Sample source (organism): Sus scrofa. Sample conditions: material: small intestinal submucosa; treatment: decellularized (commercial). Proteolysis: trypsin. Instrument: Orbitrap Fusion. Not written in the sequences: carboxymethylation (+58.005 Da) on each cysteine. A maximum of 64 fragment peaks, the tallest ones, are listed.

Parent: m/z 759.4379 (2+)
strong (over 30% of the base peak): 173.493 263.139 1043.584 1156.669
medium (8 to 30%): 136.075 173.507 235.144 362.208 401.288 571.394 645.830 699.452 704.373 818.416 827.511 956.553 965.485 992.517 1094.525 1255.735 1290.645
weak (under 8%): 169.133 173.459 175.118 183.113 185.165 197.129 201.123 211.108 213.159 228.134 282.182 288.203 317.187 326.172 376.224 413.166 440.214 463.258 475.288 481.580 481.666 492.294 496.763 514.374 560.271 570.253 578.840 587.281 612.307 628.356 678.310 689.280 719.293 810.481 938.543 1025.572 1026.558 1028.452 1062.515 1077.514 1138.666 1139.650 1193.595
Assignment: VYVLSEQQGLLLR
Probability: 99%
Other contenders: -
Modifications: none
Chemical formula: C69H116N18O20
Mass error: -0.1 ppm
Matched intensity: 55%
Cleavages seen: 11 of 12
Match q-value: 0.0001
Neutral mass: 1516.861 Da
Order not shown by the fragments: V1-Y2
Matched peaks:
136.075 → immonium Y
175.118 → y1
183.113 → int. LS-H2O
185.165 → int. VL-CO
201.123 → int. LS
213.159 → int. VL
235.144 → a2
263.139 → b2
288.203 → y2
362.208 → b3
376.224 → int. YVL
401.288 → y3
463.258 → int. YVLS
475.288 → b4
514.374 → y4
571.394 → y5
578.840 → y10^2+
699.452 → y6
810.481 → y7-NH3
827.511 → y7
938.543 → y8-H2O
956.553 → y8
1025.572 → y9-H2O
1026.558 → y9-NH3
1043.584 → y9
1138.666 → y10-H2O
1139.650 → y10-NH3
1156.669 → y10
1255.735 → y11